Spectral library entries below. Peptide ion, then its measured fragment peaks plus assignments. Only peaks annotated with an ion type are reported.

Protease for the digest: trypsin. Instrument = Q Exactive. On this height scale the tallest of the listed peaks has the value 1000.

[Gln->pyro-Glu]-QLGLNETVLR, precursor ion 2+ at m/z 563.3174
m/z 143.1178 intensity 512 annotation LG-CO internal
m/z 171.1125 intensity 141 annotation LG internal
m/z 175.1189 intensity 633 annotation y1
m/z 185.1648 intensity 76 annotation VL-CO internal
m/z 197.1280 intensity 179 annotation a2
m/z 213.1596 intensity 53 annotation VL internal
m/z 225.1230 intensity 173 annotation b2
m/z 244.0924 intensity 57 annotation NE internal
m/z 288.2021 intensity 214 annotation y2
m/z 387.2700 intensity 128 annotation y3
m/z 488.3172 intensity 401 annotation y4
m/z 599.3501 intensity 24 annotation y5-H2O
m/z 617.3608 intensity 549 annotation y5
m/z 714.3795 intensity 383 annotation y6-NH3
m/z 731.4031 intensity 1000 annotation y6
ID confidence: high, 99%